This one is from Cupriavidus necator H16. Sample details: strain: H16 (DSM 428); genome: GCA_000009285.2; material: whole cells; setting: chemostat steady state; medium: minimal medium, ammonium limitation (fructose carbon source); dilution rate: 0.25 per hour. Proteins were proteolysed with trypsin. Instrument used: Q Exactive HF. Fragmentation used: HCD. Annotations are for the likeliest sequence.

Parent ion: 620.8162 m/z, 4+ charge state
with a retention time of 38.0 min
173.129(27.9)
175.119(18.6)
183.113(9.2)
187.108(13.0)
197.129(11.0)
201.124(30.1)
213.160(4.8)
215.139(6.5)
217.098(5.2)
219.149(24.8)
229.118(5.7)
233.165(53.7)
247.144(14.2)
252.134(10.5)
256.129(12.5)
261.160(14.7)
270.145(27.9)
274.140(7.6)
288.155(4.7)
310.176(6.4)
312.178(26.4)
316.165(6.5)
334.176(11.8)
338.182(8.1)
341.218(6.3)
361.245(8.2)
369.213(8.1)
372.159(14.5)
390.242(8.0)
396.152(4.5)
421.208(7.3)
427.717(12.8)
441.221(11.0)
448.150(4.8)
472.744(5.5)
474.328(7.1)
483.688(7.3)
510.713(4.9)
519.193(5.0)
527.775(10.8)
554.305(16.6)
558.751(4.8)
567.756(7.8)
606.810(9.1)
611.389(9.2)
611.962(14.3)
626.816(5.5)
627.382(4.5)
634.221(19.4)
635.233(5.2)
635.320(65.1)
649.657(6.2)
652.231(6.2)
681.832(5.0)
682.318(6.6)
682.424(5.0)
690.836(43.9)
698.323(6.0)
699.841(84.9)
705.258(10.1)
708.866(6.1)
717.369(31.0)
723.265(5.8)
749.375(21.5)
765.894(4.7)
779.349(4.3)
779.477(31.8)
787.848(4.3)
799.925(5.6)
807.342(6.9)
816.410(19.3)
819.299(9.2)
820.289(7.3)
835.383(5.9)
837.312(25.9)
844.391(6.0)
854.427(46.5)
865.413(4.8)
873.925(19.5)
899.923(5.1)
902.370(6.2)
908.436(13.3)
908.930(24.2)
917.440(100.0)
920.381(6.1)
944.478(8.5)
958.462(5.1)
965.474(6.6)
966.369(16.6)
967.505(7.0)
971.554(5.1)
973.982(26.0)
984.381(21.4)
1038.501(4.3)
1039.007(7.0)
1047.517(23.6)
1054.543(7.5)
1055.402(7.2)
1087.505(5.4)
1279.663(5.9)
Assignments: y3 (361.25) | y4 (474.33) | y5 (611.39) | y6 (682.42) | y7 (779.48) | y7 2+ (390.24) | y11 (1279.66) | y12 2+ (708.87) | y13 2+ (765.89) | y14 2+ (816.41) | y15 2+ (873.93) | y16 2+ (917.44) | y16 3+ (611.96) | y17 2+ (973.98) | y17 3+ (649.66) | y18 2+ (1047.52) | b2 (201.12) | b3 (288.16) | b16 2+ (899.92) | y15-NH3 2+ (865.41) | y16-H2O 2+ (908.44) | y16-NH3 2+ (908.93) | y17-NH3 2+ (965.47) | y18-NH3 2+ (1039.01) | b2-H2O (183.11) | b3-H2O (270.15) | b4-H2O (369.21) | a2 (173.13) | SSV-H2O internal (256.13) | SSV internal (274.14) | SVF-H2O internal (316.17) | SVF internal (334.18) | HEE internal (396.15) | SSVF internal (421.21)
Proposed peptide: LSSVFISN(deam)TNHEENQPAHLTLK
Conf.: probable, 95%
Also possible: -
Monoisotopic mass: 2479.2343 Da; Matched intensity: 37%; Bonds covered: 15 of 21; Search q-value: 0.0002; From protein: Electron transfer flavoprotein-ubiquinone oxidoreductase (fixC, Q0KC07); Protein positions: 464-485; Species: Cupriavidus necator; Observed mass: 2479.236 Da; Residues whose order the peaks leave open: L1-S2, E12-Q15, T20-K22